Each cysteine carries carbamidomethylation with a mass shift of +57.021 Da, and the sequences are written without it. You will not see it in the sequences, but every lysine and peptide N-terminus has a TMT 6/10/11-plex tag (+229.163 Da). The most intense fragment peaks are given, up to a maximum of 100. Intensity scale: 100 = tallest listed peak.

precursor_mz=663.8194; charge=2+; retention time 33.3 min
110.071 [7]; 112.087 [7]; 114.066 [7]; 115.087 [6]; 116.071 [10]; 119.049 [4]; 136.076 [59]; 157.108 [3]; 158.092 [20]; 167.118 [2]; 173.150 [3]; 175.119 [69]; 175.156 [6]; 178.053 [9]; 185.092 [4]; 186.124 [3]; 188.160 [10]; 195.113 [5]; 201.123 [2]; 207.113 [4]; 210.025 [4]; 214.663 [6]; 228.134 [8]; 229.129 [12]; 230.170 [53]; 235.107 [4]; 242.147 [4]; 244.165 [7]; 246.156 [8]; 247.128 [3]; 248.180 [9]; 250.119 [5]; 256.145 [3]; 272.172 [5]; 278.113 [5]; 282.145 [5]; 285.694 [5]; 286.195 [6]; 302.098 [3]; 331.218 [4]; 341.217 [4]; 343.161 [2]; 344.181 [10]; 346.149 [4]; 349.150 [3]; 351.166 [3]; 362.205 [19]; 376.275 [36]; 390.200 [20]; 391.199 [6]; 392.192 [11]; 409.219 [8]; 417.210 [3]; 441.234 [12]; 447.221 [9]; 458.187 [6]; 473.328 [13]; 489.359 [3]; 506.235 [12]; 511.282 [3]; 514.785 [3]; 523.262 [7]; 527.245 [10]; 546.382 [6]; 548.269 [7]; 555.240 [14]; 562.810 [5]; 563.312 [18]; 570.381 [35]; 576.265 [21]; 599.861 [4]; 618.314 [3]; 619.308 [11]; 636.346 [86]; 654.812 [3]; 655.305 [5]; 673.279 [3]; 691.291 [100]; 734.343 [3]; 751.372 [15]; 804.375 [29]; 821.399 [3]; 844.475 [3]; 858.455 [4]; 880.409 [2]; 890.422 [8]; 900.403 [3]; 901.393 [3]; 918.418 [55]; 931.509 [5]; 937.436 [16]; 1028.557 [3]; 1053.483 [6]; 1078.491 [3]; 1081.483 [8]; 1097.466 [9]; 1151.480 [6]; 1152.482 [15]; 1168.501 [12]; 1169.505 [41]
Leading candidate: CGEDLNYAR
Match confidence: 0.99
Also possible: none close
Formula: C52[13C]4H88N15[15N]O19S
Explained intensity: 62%
Bond coverage: 8 of 8
Neutral mass: 1325.624 Da
Peak identities: y1 175.119, y2 246.156, y3 409.219, y4 523.262, y5 636.346, y6 751.372, y7 880.409, y8 937.436, b1 390.200, b2 447.221, b3 576.265, b4 691.291, b5 804.375, b6 918.418, b7 1081.483, y1-18 157.108, y1-17 158.092, y2-17 229.129, y3-17 392.192, y4-17 506.235, y6-17 734.343, b4-18 673.279, b6-18 900.403, b6-17 901.393, a1 362.205, a3 548.269, a6 890.422, a7 1053.483, prec-18^2+ 654.812, prec-17^2+ 655.305, int(YA-28) 207.113, int(LN) 228.134, int(YA) 235.107, int(NY-28) 250.119, int(NY) 278.113, int(GED) 302.098, int(DLN) 343.161, int(NYA) 349.150, int(LNY) 391.199, R-17 immonium 112.087, Y immonium 136.076, intact tag 230.170

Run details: The peptides come from proteins digested with trypsin.